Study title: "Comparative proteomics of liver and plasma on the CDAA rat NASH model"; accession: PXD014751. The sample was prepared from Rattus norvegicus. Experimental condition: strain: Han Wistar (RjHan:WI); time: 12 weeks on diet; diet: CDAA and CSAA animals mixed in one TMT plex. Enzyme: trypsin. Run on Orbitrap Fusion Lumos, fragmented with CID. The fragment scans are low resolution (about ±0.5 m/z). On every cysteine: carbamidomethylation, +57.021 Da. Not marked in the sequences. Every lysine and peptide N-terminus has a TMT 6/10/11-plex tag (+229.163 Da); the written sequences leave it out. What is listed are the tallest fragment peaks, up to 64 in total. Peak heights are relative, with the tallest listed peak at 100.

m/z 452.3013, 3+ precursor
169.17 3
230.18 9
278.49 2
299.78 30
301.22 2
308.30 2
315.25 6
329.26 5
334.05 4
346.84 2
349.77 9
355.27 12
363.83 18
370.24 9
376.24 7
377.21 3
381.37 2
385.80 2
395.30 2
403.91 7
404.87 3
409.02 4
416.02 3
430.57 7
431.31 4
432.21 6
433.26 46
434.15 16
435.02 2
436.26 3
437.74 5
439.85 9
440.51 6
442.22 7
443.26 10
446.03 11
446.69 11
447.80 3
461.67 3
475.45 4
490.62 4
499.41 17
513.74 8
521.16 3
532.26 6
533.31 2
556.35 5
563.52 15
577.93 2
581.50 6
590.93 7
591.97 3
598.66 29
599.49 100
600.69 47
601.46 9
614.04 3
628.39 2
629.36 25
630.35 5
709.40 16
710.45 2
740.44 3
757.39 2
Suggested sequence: VLRQPVGK 99%
Formula: C56[13C]8H113N15[15N]2O14; Theoretical neutral mass: 1353.8862 Da; Intensity explained: 30%; Bonds covered: 7 of 7; From protein: Amine oxidase [flavin-containing] B (Maob, P19643); Protein positions: 413-420; Species: Rattus norvegicus; Order not fixed by the main ion series: none
Ions assigned:
b3++	299.78
a1	301.22
y4++	315.25
b1	329.26
b4++	363.83
y1	376.24
y2	433.26
y2 isotope	434.15
b2	442.22
parent-H2O+++	446.69
y3	532.26
y3 isotope	533.31
y4	629.36
y4 isotope	630.35
y5	757.39